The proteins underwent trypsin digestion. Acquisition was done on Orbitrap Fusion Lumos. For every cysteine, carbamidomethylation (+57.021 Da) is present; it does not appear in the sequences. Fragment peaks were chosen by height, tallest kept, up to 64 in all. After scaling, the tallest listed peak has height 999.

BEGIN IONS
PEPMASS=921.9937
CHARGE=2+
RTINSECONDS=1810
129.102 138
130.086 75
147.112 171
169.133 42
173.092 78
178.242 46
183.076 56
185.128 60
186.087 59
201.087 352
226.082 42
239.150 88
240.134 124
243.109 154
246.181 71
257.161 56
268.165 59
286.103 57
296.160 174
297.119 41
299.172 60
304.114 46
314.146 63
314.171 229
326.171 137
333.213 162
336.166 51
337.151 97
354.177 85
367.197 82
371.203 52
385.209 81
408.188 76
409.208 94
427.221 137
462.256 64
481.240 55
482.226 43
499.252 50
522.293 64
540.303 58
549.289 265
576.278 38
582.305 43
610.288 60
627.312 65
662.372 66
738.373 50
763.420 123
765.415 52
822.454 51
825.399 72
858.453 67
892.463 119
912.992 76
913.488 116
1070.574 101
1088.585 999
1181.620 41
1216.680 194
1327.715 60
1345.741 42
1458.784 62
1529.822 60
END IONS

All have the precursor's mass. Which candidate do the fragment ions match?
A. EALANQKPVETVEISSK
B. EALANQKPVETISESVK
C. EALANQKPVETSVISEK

B, peptide EALANQKPVETISESVK. Matched b and y fragment ions: 15 for A, 19 for B and 15 for C.

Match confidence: 0.99
Assignments:
y1-H2O+ 129.102
y1-NH3+ 130.086
y1+ 147.112
a2+ 173.092
b2-H2O+ 183.076
AL internal 185.128
AN internal 186.087
b2+ 201.087
NQ internal 243.109
y2+ 246.181
QK internal 257.161
SES-H2O internal 286.103
b3-H2O+ 296.160
LAN internal 299.172
SES internal 304.114
ANQ internal 314.146
b3+ 314.171
PVE internal 326.171
y3+ 333.213
b4-H2O+ 367.197
NQK internal 371.203
b4+ 385.209
PVET internal 427.221
y4+ 462.256
b5-H2O+ 481.240
b5-NH3+ 482.226
b5+ 499.252
PVETI internal 540.303
y5+ 549.289
b11-H2O++ 582.305
b6-NH3+ 610.288
b6+ 627.312
y6+ 662.372
b7-NH3+ 738.373
y7+ 763.420
y14++ 765.415
y8+ 892.463
precursor-H2O++ 912.992
precursor-NH3++ 913.488
y10-H2O+ 1070.574
y10+ 1088.585
b11+ 1181.620
y11+ 1216.680
y12-NH3+ 1327.715
y13+ 1458.784
y14+ 1529.822